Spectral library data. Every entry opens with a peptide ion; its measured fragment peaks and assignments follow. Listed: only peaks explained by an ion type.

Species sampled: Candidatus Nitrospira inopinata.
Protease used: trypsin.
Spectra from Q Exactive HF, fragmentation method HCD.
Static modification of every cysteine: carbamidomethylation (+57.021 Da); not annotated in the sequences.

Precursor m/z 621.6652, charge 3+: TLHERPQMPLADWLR
159.092 ... 15.3 [Imm-W],
175.120 ... 45.5 [y1],
183.150 ... 23.6 [int(PL-CO)],
185.129 ... 10.7 [int(LA)],
187.145 ... 76.4 [a2],
211.145 ... 10.4 [int(PL)],
215.140 ... 12.3 [b2],
226.119 ... 8.4 [int(PQ)],
431.732 ... 18.1 [b7(2+)],
474.283 ... 44.6 [y3],
550.286 ... 55.2 [y13(3+)],
589.313 ... 8.7 [y4],
660.347 ... 31.3 [y5],
691.872 ... 17.3 [y11(2+)],
756.395 ... 54.8 [y12(2+)],
773.433 ... 21.8 [y6],
824.924 ... 100.0 [y13(2+)],
870.485 ... 49.8 [y7],
1226.638 ... 9.1 [y10]
Confidence: high